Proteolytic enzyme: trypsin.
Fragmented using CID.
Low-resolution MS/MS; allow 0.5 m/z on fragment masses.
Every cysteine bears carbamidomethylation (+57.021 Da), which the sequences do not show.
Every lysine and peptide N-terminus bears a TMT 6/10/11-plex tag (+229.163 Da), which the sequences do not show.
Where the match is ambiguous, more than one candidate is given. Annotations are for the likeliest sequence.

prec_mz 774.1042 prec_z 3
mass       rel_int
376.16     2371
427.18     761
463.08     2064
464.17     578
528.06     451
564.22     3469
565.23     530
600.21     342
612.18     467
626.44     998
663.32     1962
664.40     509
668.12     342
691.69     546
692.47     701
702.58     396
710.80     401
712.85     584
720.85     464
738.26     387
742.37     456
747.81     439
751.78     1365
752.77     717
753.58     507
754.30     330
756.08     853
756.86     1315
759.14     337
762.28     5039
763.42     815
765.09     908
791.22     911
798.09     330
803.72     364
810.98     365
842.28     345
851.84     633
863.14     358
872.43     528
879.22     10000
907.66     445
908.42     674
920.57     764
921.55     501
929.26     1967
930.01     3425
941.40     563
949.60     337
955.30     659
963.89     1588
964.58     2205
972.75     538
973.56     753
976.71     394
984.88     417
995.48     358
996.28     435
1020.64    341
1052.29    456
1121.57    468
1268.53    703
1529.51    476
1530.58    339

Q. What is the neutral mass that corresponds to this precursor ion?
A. The value is 2319.291 Da, the product of (m/z − 1.00728) and 3.

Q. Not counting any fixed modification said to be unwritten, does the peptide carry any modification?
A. No, none to report.

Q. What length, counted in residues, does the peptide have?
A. Residues: 18.

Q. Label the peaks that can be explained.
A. 376.16 (y1 +K), 463.08 (y2 +S), 564.22 (y3 +T), 663.32 (y4 +V), 791.22 (y5 +Q), 995.48 (y7 +GF), 600.21 (y9 2+ +FG), 612.18 (b4), 1121.57 (b9), 1268.53 (b10 +F), 765.09 (b13 2+ +GGF), 879.22 (b15 2+ +QV), 929.26 (b16 2+ +T), 963.89 (b17-H2O 2+), 756.86 (b13-H2O 2+ or b13-NH3 2+), 464.17 (y2 M+1), 565.23 (y3 M+1), 664.40 (y4 M+1)

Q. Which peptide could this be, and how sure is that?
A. VLGLSSSFTFGGFQVTSK 99%